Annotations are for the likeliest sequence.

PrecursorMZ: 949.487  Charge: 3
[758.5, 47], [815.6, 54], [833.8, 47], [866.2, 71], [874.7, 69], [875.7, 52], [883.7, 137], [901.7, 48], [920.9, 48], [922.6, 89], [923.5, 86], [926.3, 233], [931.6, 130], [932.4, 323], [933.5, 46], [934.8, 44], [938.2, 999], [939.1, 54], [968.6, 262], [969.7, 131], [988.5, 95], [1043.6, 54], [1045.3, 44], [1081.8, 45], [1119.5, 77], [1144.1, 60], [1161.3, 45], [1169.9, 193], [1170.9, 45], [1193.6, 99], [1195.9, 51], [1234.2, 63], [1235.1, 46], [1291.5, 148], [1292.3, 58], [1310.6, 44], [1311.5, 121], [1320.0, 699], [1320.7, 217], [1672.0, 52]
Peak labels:
y6 758.5
b16²⁺ 883.7
y16-H2O²⁺ 922.6
y24³⁺ 926.3
y8 968.6
y8 13C 969.7
b18²⁺ or y17²⁺ 988.5
b19²⁺ 1045.3
y9 1081.8
y20²⁺ 1169.9
y21²⁺ 1234.2
y22²⁺ 1291.5
y23²⁺ 1320.0
Ranking: {"AHGNETYVLLNNTSHNIPLGWFNVK(+8)": "99%"}
Mods: a heavy SILAC label on K25; Formula: C123[13C]6H192N34[15N]2O37; Monoisotopic mass: 2845.4391 Da; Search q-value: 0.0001; Order taken from the database: T6-N16, P18-L19, G20-K25

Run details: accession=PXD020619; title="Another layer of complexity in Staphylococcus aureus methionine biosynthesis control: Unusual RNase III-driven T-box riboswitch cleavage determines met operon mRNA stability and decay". The specimen is from Staphylococcus aureus subsp. aureus str. Newman. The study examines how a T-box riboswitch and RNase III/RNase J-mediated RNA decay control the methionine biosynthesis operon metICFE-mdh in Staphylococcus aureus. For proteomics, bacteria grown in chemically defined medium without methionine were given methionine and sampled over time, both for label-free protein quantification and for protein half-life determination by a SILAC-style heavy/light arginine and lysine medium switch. Digestion was done with trypsin. Acquired with CID fragmentation. Fragment tolerance: 0.5 m/z.